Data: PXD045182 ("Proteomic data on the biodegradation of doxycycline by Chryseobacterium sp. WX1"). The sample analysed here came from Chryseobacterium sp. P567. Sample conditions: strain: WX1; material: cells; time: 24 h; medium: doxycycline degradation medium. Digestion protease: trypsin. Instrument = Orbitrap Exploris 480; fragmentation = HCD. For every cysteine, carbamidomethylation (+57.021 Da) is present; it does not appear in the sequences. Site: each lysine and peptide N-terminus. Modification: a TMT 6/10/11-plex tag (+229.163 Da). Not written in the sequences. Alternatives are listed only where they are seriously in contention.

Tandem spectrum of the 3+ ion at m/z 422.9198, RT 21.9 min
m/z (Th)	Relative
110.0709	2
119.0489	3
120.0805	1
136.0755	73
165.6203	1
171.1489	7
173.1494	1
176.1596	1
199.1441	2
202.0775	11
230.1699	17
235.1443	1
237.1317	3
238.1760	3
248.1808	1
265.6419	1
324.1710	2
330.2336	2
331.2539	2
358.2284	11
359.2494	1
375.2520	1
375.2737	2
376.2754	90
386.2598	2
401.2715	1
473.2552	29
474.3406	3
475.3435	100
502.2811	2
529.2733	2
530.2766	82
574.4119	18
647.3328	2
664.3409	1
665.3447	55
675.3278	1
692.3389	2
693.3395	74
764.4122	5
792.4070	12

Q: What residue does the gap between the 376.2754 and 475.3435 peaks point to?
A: The difference is 99.0681, which corresponds to valine (V), residue mass 99.0684.

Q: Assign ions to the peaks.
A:
- 376.2754: y1 +K
- 475.3435: y2 +V
- 238.1760: y2²⁺
- 574.4119: y3 +V
- 358.2284: b1 +Q
- 473.2552: b2 +D
- 530.2766: b3 +G
- 693.3395: b4 +Y
- 792.4070: b5 +V
- 359.2494: y1-NH3
- 675.3278: b4-H2O
- 330.2336: a1
- 502.2811: a3
- 665.3447: a4
- 764.4122: a5
- 171.1489: VV-CO internal
- 199.1441: VV internal
- 136.0755: imm Y
- 230.1699: intact tag

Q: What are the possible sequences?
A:
- QDGYVVK (99%)

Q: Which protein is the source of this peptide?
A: Bulb-type lectin domain-containing protein (EU348_09975, A0A411DMD8, Chryseobacterium indologenes), residues 138 to 144 (not unique: other genes encoding it, 2).

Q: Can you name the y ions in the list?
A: y1, y2 and y3.

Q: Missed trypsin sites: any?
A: No, none.